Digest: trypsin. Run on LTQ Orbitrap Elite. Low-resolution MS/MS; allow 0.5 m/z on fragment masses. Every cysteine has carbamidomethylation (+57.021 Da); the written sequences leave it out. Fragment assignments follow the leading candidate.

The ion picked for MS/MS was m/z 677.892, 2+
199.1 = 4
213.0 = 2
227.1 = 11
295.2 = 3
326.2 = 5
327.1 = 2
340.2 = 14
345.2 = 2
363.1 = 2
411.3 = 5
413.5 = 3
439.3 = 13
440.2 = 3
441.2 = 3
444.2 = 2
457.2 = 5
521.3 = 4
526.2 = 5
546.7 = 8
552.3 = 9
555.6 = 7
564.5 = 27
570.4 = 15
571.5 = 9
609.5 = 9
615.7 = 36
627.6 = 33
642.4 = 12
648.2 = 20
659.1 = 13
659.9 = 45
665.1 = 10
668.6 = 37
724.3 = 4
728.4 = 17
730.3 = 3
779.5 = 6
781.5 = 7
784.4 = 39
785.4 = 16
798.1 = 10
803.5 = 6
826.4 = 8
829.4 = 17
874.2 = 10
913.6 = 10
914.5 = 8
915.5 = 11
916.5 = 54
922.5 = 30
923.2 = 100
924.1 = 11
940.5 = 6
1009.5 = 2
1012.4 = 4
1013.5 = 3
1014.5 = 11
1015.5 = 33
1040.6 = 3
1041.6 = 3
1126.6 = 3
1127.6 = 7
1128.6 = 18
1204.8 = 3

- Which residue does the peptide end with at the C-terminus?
  K, that is, lysine.

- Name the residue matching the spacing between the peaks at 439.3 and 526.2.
  With a residue mass of 87.0, serine (S) matches the gap of 86.9.

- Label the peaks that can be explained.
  [(199.1, "a2"), (227.1, "b2"), (340.2, "b3"), (411.3, "a4"), (439.3, "b4"), (440.2, "b4 isotope"), (526.2, "b5"), (668.6, "prec-18^2+"), (728.4, "b7 or y6"), (829.4, "y7"), (916.5, "y8"), (1015.5, "y9"), (1128.6, "y10"), (1204.8, "b11")]

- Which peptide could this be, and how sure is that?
  LLIVSTTPYSEK(+4) - confident, 99%

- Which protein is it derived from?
  RuvB-like 2 (RUVBL2, Q9Y230), residues 354 to 365.